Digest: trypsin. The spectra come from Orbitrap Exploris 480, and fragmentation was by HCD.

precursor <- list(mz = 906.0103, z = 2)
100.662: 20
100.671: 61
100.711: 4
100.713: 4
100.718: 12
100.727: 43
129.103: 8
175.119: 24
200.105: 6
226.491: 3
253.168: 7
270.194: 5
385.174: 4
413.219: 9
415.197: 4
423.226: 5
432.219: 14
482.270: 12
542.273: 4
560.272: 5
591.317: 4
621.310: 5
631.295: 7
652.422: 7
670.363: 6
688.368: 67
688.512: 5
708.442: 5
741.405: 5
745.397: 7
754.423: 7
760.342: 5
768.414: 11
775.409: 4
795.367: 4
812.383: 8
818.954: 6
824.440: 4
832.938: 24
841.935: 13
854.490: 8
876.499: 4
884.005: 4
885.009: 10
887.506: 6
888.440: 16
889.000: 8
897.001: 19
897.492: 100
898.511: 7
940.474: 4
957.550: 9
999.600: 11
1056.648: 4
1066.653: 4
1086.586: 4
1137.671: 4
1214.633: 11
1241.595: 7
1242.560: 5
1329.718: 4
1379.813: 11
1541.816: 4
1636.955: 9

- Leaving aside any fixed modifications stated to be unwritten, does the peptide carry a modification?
  No, none.

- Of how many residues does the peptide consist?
  It has 15 residues.

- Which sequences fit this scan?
  AQIKRQEVIALEQER - 0.99

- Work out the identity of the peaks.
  [(175.119, "y1"), (432.219, "y3"), (745.397, "y6"), (957.550, "y8"), (1086.586, "y9"), (1214.633, "y10"), (200.105, "b2"), (854.490, "b7"), (1066.653, "b9"), (1137.671, "b10"), (1379.813, "b12"), (754.423, "b13²⁺"), (818.954, "b14²⁺"), (415.197, "y3-NH3"), (741.405, "y12-NH3²⁺"), (897.001, "precursor-H2O²⁺"), (897.492, "precursor-NH3²⁺")]
Probable second peptide in the scan: LRPDLIYKGPMNHEK, 2+, precursor 905.98. Ions: b2 270.194, y3 413.219, b6 708.442, y7 812.383, y8 940.474, b8 999.600